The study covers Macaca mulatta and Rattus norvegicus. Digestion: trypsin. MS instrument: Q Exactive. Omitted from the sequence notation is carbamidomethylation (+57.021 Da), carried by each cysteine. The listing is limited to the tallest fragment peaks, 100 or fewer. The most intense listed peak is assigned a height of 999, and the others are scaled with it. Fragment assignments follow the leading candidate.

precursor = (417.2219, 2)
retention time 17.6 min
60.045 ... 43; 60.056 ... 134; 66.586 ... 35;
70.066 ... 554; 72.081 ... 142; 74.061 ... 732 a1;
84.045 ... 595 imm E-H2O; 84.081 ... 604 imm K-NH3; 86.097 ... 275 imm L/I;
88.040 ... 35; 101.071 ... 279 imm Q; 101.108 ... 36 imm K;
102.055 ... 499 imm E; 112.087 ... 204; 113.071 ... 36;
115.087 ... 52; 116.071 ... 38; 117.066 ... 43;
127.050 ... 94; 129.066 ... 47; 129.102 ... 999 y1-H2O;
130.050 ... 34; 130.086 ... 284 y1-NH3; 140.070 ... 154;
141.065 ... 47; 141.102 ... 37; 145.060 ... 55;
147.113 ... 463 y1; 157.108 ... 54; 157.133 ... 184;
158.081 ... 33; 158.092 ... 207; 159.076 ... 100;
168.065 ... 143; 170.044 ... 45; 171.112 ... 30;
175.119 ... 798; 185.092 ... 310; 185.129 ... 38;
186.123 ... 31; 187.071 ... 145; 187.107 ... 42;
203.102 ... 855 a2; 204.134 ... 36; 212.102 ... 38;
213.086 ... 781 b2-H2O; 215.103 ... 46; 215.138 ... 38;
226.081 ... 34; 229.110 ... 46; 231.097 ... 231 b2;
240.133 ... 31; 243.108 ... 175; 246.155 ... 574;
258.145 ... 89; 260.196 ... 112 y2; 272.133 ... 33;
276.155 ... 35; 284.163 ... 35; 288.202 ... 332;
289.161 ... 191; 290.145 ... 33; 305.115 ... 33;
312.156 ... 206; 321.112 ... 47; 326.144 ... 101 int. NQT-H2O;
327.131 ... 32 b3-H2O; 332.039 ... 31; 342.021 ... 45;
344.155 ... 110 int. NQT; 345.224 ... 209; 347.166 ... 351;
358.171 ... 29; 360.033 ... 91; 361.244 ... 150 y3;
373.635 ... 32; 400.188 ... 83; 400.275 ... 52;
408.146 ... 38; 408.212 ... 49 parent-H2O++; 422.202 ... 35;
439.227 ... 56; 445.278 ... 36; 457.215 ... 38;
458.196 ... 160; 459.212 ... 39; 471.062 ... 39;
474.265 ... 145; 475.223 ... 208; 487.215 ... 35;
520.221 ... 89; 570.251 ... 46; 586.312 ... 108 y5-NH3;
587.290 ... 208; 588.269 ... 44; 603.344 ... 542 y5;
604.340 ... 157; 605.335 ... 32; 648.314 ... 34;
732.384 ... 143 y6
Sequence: TENQTIK (confidence 95%)
Molecular formula: C34H60N10O14 | Precursor mass error: +0.2 ppm | Bond coverage: 5 of 6 | Precursor neutral mass: 832.429 Da | Order taken from the database: N3-Q4